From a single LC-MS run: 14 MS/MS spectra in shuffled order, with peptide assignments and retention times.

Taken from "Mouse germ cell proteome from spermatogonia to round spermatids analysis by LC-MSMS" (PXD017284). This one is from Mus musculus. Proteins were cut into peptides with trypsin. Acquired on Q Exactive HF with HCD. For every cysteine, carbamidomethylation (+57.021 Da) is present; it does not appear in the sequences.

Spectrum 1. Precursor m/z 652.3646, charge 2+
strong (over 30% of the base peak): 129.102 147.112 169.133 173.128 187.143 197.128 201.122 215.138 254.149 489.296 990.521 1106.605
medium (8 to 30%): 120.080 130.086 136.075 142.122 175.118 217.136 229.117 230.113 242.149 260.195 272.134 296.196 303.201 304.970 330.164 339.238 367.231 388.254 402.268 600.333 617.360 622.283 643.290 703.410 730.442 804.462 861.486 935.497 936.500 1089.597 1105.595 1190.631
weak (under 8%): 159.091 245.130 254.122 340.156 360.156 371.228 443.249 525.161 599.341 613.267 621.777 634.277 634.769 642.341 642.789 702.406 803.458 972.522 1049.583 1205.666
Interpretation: ITVEMLQTQLK (prob. 99%)
Fragment annotation:
147.112,y1+
260.195,y2+
388.254,y3+
489.296,y4+
617.360,y5+
730.442,y6+
861.486,y7+
990.521,y8+
1089.597,y9+
1190.631,y10+
215.138,b2+
443.249,b4+
129.102,y1-H2O+
130.086,y1-NH3+
371.228,y3-NH3+
600.333,y5-NH3+
972.522,y8-H2O+
197.128,b2-H2O+
296.196,b3-H2O+
187.143,a2+
173.128,internal-TV-CO
201.122,internal-TV
217.136,internal-ML-CO
229.117,internal-VE
230.113,internal-QT
242.149,internal-LQ
245.130,internal-ML
330.164,internal-TVE
360.156,internal-VEM
RT (min): 63.1

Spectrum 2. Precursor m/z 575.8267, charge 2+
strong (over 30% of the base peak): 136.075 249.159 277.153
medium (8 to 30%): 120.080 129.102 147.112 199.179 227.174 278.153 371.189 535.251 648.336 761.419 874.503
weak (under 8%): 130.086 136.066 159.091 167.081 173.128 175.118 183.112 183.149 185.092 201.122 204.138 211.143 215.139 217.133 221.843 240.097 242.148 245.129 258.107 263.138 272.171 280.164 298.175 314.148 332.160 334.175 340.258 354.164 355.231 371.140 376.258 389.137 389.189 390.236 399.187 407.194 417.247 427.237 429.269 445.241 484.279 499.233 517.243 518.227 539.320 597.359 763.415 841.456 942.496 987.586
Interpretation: YLILLQEMK (prob. 99%)
Fragment annotation:
147.112,y1+
278.153,y2+
407.194,y3+
535.251,y4+
648.336,y5+
761.419,y6+
874.503,y7+
987.586,y8+
277.153,b2+
390.236,b3+
129.102,y1-H2O+
130.086,y1-NH3+
517.243,y4-H2O+
518.227,y4-NH3+
249.159,a2+
199.179,internal-LI-CO
227.174,internal-LI
240.097,internal-QE-H2O
242.148,internal-LQ
258.107,internal-QE
340.258,internal-LIL
355.231,internal-LLQ
371.189,internal-LQE
136.075,immonium Y
RT (min): 76.3

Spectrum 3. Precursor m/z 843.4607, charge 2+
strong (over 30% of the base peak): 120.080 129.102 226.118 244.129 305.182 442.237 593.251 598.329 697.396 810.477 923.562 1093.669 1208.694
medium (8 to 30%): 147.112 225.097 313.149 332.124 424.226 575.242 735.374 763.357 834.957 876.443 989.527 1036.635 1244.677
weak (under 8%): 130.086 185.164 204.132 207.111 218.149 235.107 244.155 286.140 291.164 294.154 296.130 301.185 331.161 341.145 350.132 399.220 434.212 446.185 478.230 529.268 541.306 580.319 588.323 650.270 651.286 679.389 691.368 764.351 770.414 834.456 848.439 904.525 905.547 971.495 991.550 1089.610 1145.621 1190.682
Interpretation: FSDKDGLLIVGVHSAK (prob. 99%)
Fragment annotation:
147.112,y1+
218.149,y2+
305.182,y3+
442.237,y4+
541.306,y5+
598.329,y6+
697.396,y7+
810.477,y8+
923.562,y9+
1036.635,y10+
1093.669,y11+
1208.694,y12+
235.107,b2+
350.132,b3+
478.230,b4+
593.251,b5+
650.270,b6+
763.357,b7+
876.443,b8+
989.527,b9+
1145.621,b11+
1244.677,b12+
691.368,b13++
770.414,b15++
129.102,y1-H2O+
130.086,y1-NH3+
424.226,y4-H2O+
580.319,y6-H2O+
679.389,y7-H2O+
905.547,y9-H2O+
1190.682,y12-H2O+
332.124,b3-H2O+
575.242,b5-H2O+
207.111,a2+
834.456,prec-H2O++
834.957,prec-NH3++
225.097,internal-HS
244.129,internal-DK
286.140,internal-DGL
294.154,internal-GVH
313.149,internal-SDK-H2O
331.161,internal-SDK
399.220,internal-DGLL
446.185,internal-SDKD
120.080,immonium F
RT (min): 52.0

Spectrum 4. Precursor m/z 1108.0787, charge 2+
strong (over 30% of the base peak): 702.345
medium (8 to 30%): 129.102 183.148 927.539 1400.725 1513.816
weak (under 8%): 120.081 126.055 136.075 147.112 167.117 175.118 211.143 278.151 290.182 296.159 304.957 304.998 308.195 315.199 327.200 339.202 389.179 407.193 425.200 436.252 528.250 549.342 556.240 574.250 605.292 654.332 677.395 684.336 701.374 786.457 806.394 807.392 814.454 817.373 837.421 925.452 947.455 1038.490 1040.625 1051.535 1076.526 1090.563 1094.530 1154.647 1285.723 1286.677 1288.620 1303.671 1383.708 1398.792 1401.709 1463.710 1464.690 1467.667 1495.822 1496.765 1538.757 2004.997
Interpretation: LPPIQQHILNMLDPPTEMK (prob. 99%)
Fragment annotation:
147.112,y1+
278.151,y2+
407.193,y3+
605.292,y5+
702.345,y6+
817.373,y7+
1288.620,y11+
1401.709,y12+
1538.757,y13+
2004.997,y17+
1051.535,y18++
211.143,b2+
308.195,b3+
549.342,b5+
677.395,b6+
814.454,b7+
927.539,b8+
1040.625,b9+
1154.647,b10+
1285.723,b11+
1398.792,b12+
1513.816,b13+
129.102,y1-H2O+
389.179,y3-H2O+
684.336,y6-H2O+
1383.708,y12-H2O+
290.182,b3-H2O+
1495.822,b13-H2O+
1496.765,b13-NH3+
183.148,a2+
786.457,a7+
296.159,internal-PPT
339.202,internal-PIQ
425.200,internal-PPTE
436.252,internal-PPIQ
556.240,internal-PPTEM
701.374,internal-PPIQQH
RT (min): 80.7

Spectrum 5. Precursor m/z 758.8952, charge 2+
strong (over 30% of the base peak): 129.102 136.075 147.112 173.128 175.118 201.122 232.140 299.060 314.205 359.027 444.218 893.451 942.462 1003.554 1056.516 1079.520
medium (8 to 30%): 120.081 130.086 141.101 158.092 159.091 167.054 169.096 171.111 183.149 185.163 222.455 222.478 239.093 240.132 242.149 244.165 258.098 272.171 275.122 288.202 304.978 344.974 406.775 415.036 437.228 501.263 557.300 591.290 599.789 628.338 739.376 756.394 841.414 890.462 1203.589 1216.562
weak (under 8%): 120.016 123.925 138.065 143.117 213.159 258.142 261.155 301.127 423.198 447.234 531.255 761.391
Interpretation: SIIFYHQALPDGR (prob. 99%)
Fragment annotation:
175.118,y1+
232.140,y2+
444.218,y4+
557.300,y5+
628.338,y6+
756.394,y7+
893.451,y8+
447.234,y8++
1056.516,y9+
1203.589,y10+
201.122,b2+
314.205,b3+
761.391,b6+
158.092,y1-NH3+
739.376,y7-NH3+
173.128,a2+
301.127,internal-YH
120.081,immonium F
136.075,immonium Y
RT (min): 54.5

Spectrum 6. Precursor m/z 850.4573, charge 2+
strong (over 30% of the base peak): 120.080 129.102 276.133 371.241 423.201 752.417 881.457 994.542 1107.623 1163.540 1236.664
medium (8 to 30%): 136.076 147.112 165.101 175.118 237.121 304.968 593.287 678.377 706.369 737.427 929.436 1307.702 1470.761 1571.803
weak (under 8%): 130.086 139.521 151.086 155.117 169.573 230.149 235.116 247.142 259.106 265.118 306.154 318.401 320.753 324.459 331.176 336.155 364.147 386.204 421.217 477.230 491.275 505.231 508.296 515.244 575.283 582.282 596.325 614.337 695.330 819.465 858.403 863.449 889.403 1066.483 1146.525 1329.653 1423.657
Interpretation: KTYAEILEPFHPVR (prob. 99%)
Fragment annotation:
175.118,y1+
371.241,y3+
508.296,y4+
752.417,y6+
881.457,y7+
994.542,y8+
1107.623,y9+
1236.664,y10+
1307.702,y11+
1470.761,y12+
1571.803,y13+
230.149,b2+
593.287,b5+
706.369,b6+
819.465,b7+
491.275,y4-NH3+
863.449,y7-H2O+
575.283,b5-H2O+
678.377,a6+
235.116,internal-HP
237.121,internal-TY-CO
265.118,internal-TY
336.155,internal-TYA
364.147,internal-YAE
477.230,internal-YAEI
120.080,immonium F
136.076,immonium Y
RT (min): 58.5

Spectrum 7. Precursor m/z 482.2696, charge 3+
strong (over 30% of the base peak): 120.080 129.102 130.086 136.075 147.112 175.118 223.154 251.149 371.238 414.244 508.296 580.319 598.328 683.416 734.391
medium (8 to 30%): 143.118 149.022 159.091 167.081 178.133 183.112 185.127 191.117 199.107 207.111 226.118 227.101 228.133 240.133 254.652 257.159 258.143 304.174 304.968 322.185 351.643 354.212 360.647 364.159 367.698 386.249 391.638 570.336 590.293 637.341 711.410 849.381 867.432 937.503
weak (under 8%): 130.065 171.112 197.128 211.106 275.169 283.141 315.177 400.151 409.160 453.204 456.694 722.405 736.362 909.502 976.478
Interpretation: RGTVPSLPEHPVR (prob. 99%)
Fragment annotation:
175.118,y1+
371.238,y3+
508.296,y4+
254.652,y4++
637.341,y5+
734.391,y6+
367.698,y6++
315.177,b3+
414.244,b4+
598.328,b6+
711.410,b7+
937.503,b9+
257.159,y2-NH3+
354.212,y3-NH3+
580.319,b6-H2O+
386.249,a4+
570.336,a6+
683.416,a7+
240.133,internal-GTV-H2O
258.143,internal-GTV
364.159,internal-PEH
RT (min): 30.7

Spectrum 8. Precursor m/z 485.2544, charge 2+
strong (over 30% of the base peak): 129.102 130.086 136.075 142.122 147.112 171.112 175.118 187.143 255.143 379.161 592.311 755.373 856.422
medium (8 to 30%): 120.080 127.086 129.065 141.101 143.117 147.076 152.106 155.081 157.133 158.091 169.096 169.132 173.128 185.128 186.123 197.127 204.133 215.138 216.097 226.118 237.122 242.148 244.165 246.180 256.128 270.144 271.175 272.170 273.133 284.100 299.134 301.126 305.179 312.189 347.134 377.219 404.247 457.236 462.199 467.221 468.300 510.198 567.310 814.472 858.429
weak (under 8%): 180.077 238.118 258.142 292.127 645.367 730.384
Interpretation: ITYSQMVK (prob. 99%)
Fragment annotation:
147.112,y1+
246.180,y2+
377.219,y3+
592.311,y5+
755.373,y6+
856.422,y7+
215.138,b2+
129.102,y1-H2O+
130.086,y1-NH3+
197.127,b2-H2O+
187.143,a2+
347.134,internal-SQM
379.161,internal-YSQ
510.198,internal-YSQM
136.075,immonium Y
RT (min): 35.7

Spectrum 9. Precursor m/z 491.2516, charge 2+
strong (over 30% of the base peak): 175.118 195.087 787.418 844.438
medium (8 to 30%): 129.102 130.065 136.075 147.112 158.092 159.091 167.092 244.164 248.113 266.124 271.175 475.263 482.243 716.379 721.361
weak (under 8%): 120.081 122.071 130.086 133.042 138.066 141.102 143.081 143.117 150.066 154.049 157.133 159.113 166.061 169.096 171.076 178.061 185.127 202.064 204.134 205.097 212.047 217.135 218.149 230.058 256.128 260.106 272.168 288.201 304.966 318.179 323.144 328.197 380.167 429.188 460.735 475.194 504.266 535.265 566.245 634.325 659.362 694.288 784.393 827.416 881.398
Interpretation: HGAGGWQIR (prob. 99%)
Fragment annotation:
175.118,y1+
288.201,y2+
659.362,y5+
716.379,y6+
787.418,y7+
844.438,y8+
195.087,b2+
266.124,b3+
323.144,b4+
380.167,b5+
566.245,b6+
158.092,y1-NH3+
271.175,y2-NH3+
827.416,y8-NH3+
248.113,b3-H2O+
167.092,a2+
482.243,prec-H2O++
429.188,internal-GGWQ
159.091,immonium W
RT (min): 26.9

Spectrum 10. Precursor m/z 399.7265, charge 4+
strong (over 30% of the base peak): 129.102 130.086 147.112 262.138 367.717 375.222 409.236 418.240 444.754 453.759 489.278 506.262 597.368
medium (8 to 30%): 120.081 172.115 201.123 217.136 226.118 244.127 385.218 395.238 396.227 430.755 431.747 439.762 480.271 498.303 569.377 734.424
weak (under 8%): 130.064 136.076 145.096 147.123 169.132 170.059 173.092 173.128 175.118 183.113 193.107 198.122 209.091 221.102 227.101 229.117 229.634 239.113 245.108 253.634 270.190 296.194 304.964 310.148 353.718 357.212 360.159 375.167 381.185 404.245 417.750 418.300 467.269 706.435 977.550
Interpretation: RLDLVHTAALMLDK (prob. 99%)
Fragment annotation:
147.112,y1+
262.138,y2+
375.222,y3+
506.262,y4+
253.634,y4++
270.190,b2+
385.218,b3+
498.303,b4+
597.368,b5+
734.424,b6+
367.717,b6++
418.240,b7++
453.759,b8++
977.550,b9+
489.278,b9++
129.102,y1-H2O+
130.086,y1-NH3+
244.127,y2-H2O+
357.212,y3-H2O+
409.236,b7-H2O++
444.754,b8-H2O++
480.271,b9-H2O++
569.377,a5+
706.435,a6+
145.096,internal-TA-CO
173.092,internal-TA
201.123,internal-LD-CO
221.102,internal-HT-H2O
229.117,internal-LD
239.113,internal-HT
310.148,internal-HTA
360.159,internal-MLD
381.185,internal-HTAA
RT (min): 75.3

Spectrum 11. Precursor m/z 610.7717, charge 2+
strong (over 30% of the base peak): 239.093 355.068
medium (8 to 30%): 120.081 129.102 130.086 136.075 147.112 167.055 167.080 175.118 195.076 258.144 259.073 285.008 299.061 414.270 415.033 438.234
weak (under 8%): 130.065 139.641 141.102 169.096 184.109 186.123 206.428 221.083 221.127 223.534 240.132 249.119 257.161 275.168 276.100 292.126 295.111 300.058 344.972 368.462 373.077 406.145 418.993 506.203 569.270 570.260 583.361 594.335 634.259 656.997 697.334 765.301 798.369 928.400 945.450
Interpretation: QM(+15.99)FTQMYQK (prob. 99%)
Fragment annotation:
147.112,y1+
275.168,y2+
438.234,y3+
569.270,y4+
697.334,y5+
798.369,y6+
945.450,y7+
276.100,b2+
129.102,y1-H2O+
130.086,y1-NH3+
257.161,y2-H2O+
258.144,y2-NH3+
928.400,y7-NH3+
259.073,b2-NH3+
406.145,b3-NH3+
506.203,b4-H2O+
634.259,b5-H2O+
765.301,b6-H2O+
120.081,immonium F
136.075,immonium Y
RT (min): 34.5

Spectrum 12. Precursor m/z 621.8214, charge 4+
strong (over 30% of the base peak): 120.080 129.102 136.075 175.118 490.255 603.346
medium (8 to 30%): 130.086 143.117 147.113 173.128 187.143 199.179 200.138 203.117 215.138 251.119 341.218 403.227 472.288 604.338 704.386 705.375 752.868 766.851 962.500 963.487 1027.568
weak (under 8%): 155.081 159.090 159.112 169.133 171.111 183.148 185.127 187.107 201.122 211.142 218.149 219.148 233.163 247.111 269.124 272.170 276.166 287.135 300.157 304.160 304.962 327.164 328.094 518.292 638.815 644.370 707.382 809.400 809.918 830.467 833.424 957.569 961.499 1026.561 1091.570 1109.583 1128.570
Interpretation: KFLTPGYSTSGHVELYTISVER (prob. 99%)
Fragment annotation:
175.118,y1+
304.160,y2+
403.227,y3+
490.255,y4+
603.346,y5+
704.386,y6+
1109.583,y9+
276.166,b2+
644.370,b6+
638.815,b12++
752.868,b14++
809.400,b15++
287.135,y2-NH3+
1091.570,y9-H2O+
472.288,b4-H2O+
155.081,internal-PG
159.112,internal-SV-CO
173.128,internal-IS-CO
187.107,internal-SV
187.143,internal-LT-CO
201.122,internal-IS
215.138,internal-LT
120.080,immonium F
136.075,immonium Y
RT (min): 63.9

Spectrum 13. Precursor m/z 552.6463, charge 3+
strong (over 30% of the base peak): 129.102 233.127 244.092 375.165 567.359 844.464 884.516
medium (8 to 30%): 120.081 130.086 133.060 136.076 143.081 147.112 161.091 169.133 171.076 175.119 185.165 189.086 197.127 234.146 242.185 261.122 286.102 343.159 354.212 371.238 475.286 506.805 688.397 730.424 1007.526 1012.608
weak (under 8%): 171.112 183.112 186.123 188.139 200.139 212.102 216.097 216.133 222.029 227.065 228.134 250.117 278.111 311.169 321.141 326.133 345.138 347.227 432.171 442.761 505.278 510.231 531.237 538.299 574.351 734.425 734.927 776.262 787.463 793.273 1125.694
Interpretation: STDQVIKPVNVGALSK (prob. 99%)
Fragment annotation:
147.112,y1+
234.146,y2+
347.227,y3+
475.286,y5+
574.351,y6+
688.397,y7+
787.463,y8+
884.516,y9+
442.761,y9++
1012.608,y10+
506.805,y10++
1125.694,y11+
734.425,y14++
189.086,b2+
432.171,b4+
531.237,b5+
129.102,y1-H2O+
130.086,y1-NH3+
216.133,y2-H2O+
171.076,b2-H2O+
286.102,b3-H2O+
161.091,a2+
228.134,internal-VGA
311.169,internal-PVN
343.159,internal-DQV
345.138,internal-TDQ
538.299,internal-PVNVGA
734.927,y14++ isotope
RT (min): 47.4

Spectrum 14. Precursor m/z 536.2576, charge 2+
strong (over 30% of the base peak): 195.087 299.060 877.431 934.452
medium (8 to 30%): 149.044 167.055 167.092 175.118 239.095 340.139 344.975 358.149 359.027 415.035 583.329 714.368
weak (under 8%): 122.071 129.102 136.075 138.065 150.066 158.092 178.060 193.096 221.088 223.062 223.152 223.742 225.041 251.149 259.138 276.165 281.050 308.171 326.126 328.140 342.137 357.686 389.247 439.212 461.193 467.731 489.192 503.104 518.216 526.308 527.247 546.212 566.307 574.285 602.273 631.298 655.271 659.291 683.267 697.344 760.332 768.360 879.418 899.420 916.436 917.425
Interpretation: HGYMGHLTR (prob. 99%)
Fragment annotation:
175.118,y1+
276.165,y2+
389.247,y3+
526.308,y4+
583.329,y5+
714.368,y6+
357.686,y6++
877.431,y7+
934.452,y8+
467.731,y8++
195.087,b2+
358.149,b3+
489.192,b4+
546.212,b5+
683.267,b6+
342.137,b6++
158.092,y1-NH3+
259.138,y2-NH3+
566.307,y5-NH3+
697.344,y6-NH3+
916.436,y8-H2O+
917.425,y8-NH3+
340.139,b3-H2O+
167.092,a2+
461.193,a4+
518.216,a5+
655.271,a6+
223.152,internal-HL-CO
251.149,internal-HL
308.171,internal-GHL
326.126,internal-MGH
439.212,internal-MGHL
136.075,immonium Y
RT (min): 18.5